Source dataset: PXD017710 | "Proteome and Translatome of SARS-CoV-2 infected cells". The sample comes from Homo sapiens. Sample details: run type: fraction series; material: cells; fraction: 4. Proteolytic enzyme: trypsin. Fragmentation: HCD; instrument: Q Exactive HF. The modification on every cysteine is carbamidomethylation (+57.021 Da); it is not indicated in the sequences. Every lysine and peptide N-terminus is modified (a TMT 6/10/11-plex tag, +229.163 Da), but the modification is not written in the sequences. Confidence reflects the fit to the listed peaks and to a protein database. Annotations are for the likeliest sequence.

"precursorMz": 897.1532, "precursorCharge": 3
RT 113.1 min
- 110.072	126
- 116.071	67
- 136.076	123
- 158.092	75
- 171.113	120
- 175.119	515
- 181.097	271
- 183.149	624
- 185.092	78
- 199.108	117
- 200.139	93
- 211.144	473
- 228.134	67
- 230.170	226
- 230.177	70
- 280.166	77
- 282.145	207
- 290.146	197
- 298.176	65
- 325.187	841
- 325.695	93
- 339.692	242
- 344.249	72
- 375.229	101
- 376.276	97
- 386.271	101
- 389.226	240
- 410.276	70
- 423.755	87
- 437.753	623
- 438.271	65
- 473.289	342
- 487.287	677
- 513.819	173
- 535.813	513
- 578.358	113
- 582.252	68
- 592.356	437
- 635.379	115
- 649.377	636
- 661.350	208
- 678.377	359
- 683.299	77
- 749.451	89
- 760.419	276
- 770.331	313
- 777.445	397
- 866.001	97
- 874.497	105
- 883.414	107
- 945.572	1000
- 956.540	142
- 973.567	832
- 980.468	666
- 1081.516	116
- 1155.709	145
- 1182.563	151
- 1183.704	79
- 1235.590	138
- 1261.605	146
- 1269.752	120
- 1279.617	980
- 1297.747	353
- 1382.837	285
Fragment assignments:
y1	175.119
y2	290.146
y4	582.252
y5	683.299
y6	770.331
y7	883.414
y8	980.468
y9	1081.516
y10	1182.563
y11	1279.617
b1	386.271
b3	678.377
b3^2	339.692
b4	777.445
b4^2	389.226
b5	874.497
b5^2	437.753
b6	973.567
b6^2	487.287
b7^2	535.813
b8	1183.704
b8^2	592.356
b9	1297.747
b9^2	649.377
y1-NH3	158.092
y11-H2O	1261.605
b3-NH3	661.350
b4-NH3	760.419
b6-NH3	956.540
a4	749.451
a6	945.572
a8	1155.709
a9	1269.752
internal-PT-CO	171.113
internal-PT-H2O	181.097
internal-PL-CO	183.149
internal-PT	199.108
internal-LN-CO	200.139
internal-PL	211.144
internal-LN	228.134
internal-PIS-H2O	280.166
internal-PIS	298.176
internal-PLN	325.187
internal-PLNI	438.271
imm(Y)	136.076
tag ion	230.170
Candidate sequences:
1) RYEVPVPLNIPTTPISTYEDR - 99%
Mods: only the fixed ones
Calculated monoisotopic mass: 2688.4326 Da
Share of listed intensity explained: 86%
Cleavages seen: 18 of 20
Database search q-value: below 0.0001
Protein: Sucrase-isomaltase, intestinal (SI, P14410)
Location: 1041-1061
Organism: Homo sapiens
Order taken from the database: Y2-E3, Y18-E19